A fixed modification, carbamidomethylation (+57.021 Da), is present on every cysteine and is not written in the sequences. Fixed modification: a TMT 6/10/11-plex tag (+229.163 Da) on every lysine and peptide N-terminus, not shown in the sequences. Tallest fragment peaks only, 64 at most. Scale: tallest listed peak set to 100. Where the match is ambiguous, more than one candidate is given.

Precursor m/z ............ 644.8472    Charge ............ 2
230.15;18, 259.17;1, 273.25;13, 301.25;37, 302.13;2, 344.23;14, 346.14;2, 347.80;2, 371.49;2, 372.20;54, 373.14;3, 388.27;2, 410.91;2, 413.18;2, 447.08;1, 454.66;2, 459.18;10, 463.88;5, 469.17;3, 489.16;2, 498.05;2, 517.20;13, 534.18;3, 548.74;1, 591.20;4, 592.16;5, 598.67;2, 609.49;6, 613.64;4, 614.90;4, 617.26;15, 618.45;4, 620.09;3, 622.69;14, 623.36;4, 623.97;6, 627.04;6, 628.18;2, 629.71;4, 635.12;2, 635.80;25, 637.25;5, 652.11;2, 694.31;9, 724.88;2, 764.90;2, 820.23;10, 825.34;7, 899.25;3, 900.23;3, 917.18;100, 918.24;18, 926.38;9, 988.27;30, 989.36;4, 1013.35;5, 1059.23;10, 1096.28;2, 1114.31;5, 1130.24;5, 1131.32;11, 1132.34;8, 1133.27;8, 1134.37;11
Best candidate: AAPPAGMTSTR
Confidence in the match: high
Runners-up: nothing close
PTMs: only the fixed ones; Calculated monoisotopic mass: 1287.6808 Da; Backbone bonds with an ion: 9 of 10; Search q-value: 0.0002; Taxon: Mus musculus; Residues the ladder does not order: P4-A5
What each peak is: a1 at 273.25; b1 at 301.25; a2 at 344.23; b2 at 372.20; b2 iso1 at 373.14; y9++ at 459.18; b3 at 469.17; y6-NH3 at 635.12; prec-H2O++ at 635.80; b5 at 637.25; b6 at 694.31; y8 at 820.23; b7 at 825.34; y9-H2O at 899.25; y9 at 917.18; y9 iso1 at 918.24; b8 at 926.38; y10 at 988.27; y10 iso1 at 989.36; b9 at 1013.35; b10 at 1114.31

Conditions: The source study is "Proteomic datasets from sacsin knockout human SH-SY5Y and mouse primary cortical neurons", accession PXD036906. Origin (species): Mus musculus. Proteins were subjected to digestion with trypsin. Ion dissociation was performed by CID. Fragment masses are of low resolution, good to about 0.5 m/z.